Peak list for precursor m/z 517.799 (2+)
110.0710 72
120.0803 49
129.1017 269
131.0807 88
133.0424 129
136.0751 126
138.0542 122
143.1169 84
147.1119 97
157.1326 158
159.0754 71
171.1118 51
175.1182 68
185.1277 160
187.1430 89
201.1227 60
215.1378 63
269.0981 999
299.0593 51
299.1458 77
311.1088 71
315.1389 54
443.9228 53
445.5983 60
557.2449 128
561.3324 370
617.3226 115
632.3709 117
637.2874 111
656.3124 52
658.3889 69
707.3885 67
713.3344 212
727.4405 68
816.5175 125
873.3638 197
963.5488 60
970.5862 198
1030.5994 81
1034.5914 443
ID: AM[Oxidation]ELLKVSK (confidence 90%)
Formula: C45H83N11O14S; Matched intensity: 18%; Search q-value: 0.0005; From protein: Large ribosomal subunit protein eL36 (RPL36, Q9Y3U8); Position in protein: 57-65; Taxon: Homo sapiens; Measured neutral mass: 1033.583 Da
Identified fragments: 129.1017 -> y1-H2O+, 147.1119 -> y1+, 816.5175 -> y7+, 963.5488 -> y8+, 1034.5914 -> precursor+

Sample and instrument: The study's record names Homo sapiens and Mus musculus. Experimental condition: method: HCD, Orbitrap MS/MS peak list (MaxQuant). Proteins were subjected to digestion with trypsin. The peak lists were processed by MaxQuant, which moves fragments of known charge to their 1+ m/z.